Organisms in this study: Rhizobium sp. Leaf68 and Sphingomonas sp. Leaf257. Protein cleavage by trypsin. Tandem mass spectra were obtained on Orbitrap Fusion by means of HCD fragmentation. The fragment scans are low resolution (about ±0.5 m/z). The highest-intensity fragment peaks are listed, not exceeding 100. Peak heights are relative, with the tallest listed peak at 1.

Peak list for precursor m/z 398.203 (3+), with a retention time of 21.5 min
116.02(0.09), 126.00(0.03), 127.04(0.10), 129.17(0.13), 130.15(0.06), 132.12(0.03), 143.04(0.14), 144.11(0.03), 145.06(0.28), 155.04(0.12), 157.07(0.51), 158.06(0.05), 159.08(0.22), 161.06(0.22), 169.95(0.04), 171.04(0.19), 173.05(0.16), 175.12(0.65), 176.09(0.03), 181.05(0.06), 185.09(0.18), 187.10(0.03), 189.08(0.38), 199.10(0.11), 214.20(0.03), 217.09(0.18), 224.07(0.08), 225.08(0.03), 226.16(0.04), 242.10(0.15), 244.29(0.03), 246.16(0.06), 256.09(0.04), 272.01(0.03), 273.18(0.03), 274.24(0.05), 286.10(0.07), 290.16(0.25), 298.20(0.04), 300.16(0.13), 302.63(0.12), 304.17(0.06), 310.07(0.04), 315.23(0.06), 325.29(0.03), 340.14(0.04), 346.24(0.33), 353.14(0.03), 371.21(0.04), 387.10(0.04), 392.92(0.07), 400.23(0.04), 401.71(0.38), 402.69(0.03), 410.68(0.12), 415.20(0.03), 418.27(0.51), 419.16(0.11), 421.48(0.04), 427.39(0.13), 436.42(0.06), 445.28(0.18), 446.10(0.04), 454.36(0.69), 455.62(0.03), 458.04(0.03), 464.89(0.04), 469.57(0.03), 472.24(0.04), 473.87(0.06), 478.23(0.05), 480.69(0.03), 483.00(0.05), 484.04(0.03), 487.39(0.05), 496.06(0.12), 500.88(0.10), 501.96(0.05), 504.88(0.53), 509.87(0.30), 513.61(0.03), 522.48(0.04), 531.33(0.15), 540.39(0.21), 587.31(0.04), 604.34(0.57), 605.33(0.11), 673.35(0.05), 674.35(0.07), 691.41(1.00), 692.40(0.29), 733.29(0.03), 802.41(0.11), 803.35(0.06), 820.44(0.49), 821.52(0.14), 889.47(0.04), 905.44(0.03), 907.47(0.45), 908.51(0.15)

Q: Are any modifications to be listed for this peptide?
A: No, nothing to report.

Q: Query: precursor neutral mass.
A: 1191.587 Da, the result of (m/z minus 1.00728) times 3.

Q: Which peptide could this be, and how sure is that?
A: IATSESWKDR
Posterior probability: 99%
Not ruled out: -

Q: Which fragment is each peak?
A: y_1 175.12, y_2 290.16, y_3 418.27, y_4 604.34, y_5 691.41, y_5^2 346.24, y_6 820.44, y_6^2 410.68, y_7 907.47, y_7^2 454.36, y_8^2 504.88, y_9^2 540.39, b_2 185.09, b_9^2 509.87, y_2-17 273.18, y_3-18 400.23, y_4-17 587.31, y_6-18 802.41, y_7-18^2 445.28, y_9-18^2 531.33, b_9-18^2 500.88, a_2 or y_1-18 157.07, imm W 159.08, y_3 isotope 419.16, y_4 isotope 605.33, y_5 isotope 692.40, y_6 isotope 821.52, y_7 isotope 908.51

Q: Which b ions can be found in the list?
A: b2 and b9.